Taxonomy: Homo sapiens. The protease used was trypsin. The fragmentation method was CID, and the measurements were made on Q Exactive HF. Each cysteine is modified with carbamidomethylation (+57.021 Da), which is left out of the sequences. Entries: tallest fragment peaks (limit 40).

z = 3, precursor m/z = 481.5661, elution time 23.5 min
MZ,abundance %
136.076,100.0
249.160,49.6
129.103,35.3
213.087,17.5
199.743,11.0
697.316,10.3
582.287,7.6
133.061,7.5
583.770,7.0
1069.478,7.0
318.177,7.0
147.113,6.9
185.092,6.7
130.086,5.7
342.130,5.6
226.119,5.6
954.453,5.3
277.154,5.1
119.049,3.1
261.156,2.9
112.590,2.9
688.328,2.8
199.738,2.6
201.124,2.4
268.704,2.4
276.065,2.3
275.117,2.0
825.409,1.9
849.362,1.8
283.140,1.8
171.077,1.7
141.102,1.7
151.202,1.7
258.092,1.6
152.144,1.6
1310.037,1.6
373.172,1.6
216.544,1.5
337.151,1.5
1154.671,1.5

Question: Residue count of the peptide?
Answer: 12 residues in total.

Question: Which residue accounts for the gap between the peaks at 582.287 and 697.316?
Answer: The spacing of 115.029 matches aspartate (D), whose residue mass is 115.027.

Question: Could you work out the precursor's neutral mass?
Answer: Computed: 1441.676 Da. Method: (m/z − 1.00728) × 3.

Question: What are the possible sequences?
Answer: YLPDEKDTYGNK (confident, 99%)

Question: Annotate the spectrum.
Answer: y1-H2O (129.103) | y1-NH3 (130.086) | immonium Y (136.076) | y1 (147.113) | internal PD-CO (185.092) | internal PD (213.087) | a2 (249.160) | y2 (261.156) | b2 (277.154) | y3 (318.177) | internal PDE (342.130) | internal DEK (373.172) | y5 (582.287) | y10^2 (583.770) | y6 (697.316) | y7 (825.409) | y8 (954.453) | y9 (1069.478)

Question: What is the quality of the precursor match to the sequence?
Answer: Theoretical m/z = 481.5648, thus error = +2.7 ppm.